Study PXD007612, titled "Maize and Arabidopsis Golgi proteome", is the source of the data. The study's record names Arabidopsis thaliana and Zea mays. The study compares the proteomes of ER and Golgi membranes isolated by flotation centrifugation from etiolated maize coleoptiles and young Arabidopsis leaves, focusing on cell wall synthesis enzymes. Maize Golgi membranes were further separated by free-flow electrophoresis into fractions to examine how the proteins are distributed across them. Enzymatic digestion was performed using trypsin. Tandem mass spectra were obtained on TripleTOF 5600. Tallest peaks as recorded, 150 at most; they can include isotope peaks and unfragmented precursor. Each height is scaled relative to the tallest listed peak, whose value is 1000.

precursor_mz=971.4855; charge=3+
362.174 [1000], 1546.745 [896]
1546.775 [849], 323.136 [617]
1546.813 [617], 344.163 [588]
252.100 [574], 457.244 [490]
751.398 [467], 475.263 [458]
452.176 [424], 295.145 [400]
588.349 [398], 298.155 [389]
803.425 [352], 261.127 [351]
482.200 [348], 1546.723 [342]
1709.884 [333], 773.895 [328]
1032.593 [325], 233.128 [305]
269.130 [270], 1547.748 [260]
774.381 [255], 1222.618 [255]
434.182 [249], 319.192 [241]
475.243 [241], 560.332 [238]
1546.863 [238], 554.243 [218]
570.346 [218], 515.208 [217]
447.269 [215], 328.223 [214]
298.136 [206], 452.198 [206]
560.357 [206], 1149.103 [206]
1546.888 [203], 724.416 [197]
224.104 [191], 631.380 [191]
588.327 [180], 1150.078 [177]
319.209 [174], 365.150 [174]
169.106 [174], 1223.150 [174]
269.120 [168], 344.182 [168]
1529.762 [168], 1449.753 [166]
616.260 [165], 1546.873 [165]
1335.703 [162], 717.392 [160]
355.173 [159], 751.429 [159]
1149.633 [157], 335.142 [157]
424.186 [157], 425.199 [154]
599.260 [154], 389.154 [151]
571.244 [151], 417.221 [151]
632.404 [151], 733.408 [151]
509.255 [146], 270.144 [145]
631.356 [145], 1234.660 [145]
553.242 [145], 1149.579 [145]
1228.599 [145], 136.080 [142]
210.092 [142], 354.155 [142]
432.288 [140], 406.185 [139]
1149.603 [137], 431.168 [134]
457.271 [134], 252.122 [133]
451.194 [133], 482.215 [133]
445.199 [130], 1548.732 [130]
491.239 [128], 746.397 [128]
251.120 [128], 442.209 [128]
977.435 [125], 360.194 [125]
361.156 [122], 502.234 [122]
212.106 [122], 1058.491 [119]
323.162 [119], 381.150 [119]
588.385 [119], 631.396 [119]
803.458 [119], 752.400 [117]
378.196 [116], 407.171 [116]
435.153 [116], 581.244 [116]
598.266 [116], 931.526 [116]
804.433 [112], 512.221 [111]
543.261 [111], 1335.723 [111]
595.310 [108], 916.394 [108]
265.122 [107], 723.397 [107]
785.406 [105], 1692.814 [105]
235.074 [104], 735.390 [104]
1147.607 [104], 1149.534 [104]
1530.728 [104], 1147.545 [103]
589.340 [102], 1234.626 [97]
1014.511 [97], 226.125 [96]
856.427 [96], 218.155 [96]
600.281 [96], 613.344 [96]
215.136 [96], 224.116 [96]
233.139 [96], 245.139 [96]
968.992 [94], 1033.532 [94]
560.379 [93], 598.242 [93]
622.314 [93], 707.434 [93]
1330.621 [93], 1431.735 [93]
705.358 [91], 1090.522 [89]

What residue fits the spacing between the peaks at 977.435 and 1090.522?
A residue mass of 113.084, that of leucine or isoleucine (L/I), matches the observed gap of 113.087.

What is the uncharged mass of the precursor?
Multiplying (m/z − 1.00728) by 3 gives a neutral mass of 2911.435 Da.

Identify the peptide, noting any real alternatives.
1. NGPAEFPYTLLYPNTSDTKGDAAGITAK (high)

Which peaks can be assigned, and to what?
218.155 → y2
251.120 → b3-H2O
252.100 → b3-NH3
269.120 → b3
298.136 → int PAE
319.192 → y3
323.136 → b4-NH3
328.223 → int TLL
344.163 → int PYT-H2O
362.174 → int PYT
432.288 → y4
451.194 → b5-H2O
452.176 → b5-NH3
457.271 → y10-H2O²⁺
475.263 → int PYTL
515.208 → int PNTSD
560.332 → y6
588.349 → int PYTLL
598.266 → b6-H2O
599.260 → b6-NH3
616.260 → b6
631.380 → y7
746.397 → y8
751.398 → int PYTLLY
752.400 → int PYTLLY+i
773.895 → y16²⁺
785.406 → y9-H2O
803.425 → y9
804.433 → y9+i
931.526 → y10
977.435 → b9
1032.593 → y11
1090.522 → b10
1147.607 → y12
1149.103 → y22²⁺
1149.603 → y22²⁺+i
1222.618 → y23²⁺
1234.660 → y13
1335.703 → y14
1431.735 → y15-H2O
1449.753 → y15
1529.762 → y16-NH3
1546.775 → y16
1692.814 → y17-NH3
1709.884 → y17

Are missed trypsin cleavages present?
Missed cleavage count: 1; located after K19.

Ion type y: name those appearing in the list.
y2, y3, y4, y6, y7, y8, y9, y10, y11, y12, y13, y14, y15, y16, y17, y22 and y23.